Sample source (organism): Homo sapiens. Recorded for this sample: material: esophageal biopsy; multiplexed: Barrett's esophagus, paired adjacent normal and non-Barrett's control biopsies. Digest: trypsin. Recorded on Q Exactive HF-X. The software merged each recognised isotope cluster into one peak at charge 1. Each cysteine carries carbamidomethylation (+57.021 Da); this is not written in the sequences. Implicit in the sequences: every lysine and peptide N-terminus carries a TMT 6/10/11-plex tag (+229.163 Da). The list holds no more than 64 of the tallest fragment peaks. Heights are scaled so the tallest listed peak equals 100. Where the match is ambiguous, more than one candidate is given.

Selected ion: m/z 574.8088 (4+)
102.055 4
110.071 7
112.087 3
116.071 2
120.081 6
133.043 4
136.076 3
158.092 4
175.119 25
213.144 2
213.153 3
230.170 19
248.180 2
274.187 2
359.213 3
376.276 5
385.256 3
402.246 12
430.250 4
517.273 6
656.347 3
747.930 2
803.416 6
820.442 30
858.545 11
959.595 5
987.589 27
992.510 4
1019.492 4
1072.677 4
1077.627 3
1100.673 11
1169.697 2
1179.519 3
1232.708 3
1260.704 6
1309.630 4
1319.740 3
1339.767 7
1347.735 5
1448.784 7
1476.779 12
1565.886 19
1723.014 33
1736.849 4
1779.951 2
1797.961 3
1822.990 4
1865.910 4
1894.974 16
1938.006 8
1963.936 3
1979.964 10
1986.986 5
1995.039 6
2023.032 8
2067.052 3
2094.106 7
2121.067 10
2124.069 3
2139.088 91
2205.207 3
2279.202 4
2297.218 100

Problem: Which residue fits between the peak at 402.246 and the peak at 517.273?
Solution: The residue matching the gap of 115.027 is aspartate (D), residue mass 115.027.

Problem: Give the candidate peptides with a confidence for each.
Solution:
- EAAKEICSEFRDQVR (almost certain)

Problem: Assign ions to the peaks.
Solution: {"102.055": "imm. E", "112.087": "imm. R-NH3", "120.081": "imm. F", "133.043": "imm. C(cam)", "158.092": "y1-NH3", "175.119": "y1", "230.170": "intact tag", "274.187": "y2", "359.213": "b1", "402.246": "y3", "430.250": "b2", "517.273": "y4", "656.347": "y5-NH3", "803.416": "y6-NH3", "820.442": "y6", "858.545": "b4", "959.595": "a5", "987.589": "b5", "1019.492": "y8-NH3", "1072.677": "a6", "1100.673": "b6", "1179.519": "y9-NH3", "1232.708": "a7", "1260.704": "b7", "1309.630": "y10", "1319.740": "a8", "1347.735": "b8", "1448.784": "a9", "1476.779": "b9", "1779.951": "b11", "1894.974": "b12", "1938.006": "y14", "1995.039": "a13", "2023.032": "b13"}

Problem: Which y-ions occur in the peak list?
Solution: y1, y2, y3, y4, y6, y10 and y14.

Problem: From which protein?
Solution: Serine protease inhibitor Kazal-type 5 (SPINK5, Q9NQ38), residues 490 to 504.

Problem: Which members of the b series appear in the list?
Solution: b1, b2, b4, b5, b6, b7, b8, b9, b11, b12 and b13.